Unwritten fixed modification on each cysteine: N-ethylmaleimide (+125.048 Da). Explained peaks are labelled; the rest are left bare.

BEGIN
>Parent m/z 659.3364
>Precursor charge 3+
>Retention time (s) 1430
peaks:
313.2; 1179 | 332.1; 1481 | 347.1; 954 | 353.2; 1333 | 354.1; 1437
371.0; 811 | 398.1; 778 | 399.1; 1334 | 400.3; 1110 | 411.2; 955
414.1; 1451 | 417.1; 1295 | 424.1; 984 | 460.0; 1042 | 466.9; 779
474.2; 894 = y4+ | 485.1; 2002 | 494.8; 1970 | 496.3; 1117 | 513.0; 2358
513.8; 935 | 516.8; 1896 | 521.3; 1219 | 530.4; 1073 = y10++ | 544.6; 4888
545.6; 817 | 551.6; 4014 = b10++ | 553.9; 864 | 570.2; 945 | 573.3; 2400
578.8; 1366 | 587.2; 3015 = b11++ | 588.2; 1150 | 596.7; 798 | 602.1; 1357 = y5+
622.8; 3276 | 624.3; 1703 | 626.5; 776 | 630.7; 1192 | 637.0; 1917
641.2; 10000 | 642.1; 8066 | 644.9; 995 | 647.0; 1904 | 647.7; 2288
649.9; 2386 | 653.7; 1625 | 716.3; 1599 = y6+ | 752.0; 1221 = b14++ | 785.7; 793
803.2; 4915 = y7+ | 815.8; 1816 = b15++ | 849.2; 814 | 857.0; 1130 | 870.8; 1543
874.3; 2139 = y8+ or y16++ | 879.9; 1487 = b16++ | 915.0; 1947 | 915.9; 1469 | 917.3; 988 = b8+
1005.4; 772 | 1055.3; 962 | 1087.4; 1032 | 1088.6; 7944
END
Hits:
1. IDRNSIFANAASNQQQAK (confidence 0.99)
Formula: C82H134N28O29 | Precursor mass error: +0.1 ppm | Explained intensity: 20% | Bond coverage: 8 of 17 | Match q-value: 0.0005 | Precursor neutral mass: 1974.987 Da | Order not shown by the fragments: I1-A8, N9-A10, A17-K18

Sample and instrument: Digest: trypsin. MS instrument: Orbitrap Fusion Lumos | fragmentation: CID. Fragment masses are of low resolution, good to about 0.5 m/z.